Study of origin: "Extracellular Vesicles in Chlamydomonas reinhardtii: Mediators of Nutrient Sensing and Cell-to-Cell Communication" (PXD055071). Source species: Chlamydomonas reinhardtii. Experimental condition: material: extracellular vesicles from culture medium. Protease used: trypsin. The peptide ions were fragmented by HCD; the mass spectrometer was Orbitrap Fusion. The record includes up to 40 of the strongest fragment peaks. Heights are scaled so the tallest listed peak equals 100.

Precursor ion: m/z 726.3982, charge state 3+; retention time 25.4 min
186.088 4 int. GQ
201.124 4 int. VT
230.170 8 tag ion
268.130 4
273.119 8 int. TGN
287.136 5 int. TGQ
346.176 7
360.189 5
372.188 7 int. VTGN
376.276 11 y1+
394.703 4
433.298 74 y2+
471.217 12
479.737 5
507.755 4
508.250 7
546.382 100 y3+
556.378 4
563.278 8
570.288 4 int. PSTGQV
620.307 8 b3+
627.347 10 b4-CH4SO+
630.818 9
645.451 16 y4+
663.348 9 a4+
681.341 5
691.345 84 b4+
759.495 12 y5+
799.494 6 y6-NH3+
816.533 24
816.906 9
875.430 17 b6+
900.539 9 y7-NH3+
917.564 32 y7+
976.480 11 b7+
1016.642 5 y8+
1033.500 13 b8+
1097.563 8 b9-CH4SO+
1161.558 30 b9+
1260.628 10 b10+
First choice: (tmt)-WM(ox)GAPSTGQVTGNVLGK(tmt) (near certain)
Calculated monoisotopic mass: 2176.1716 Da | Intensity explained: 83% | From protein: Uncharacterized protein (CHLRE_02g102050v5, A0A2K3E2D1) | Location: 769-785 | Protein's organism: Chlamydomonas reinhardtii | Precursor neutral mass: 2176.173 Da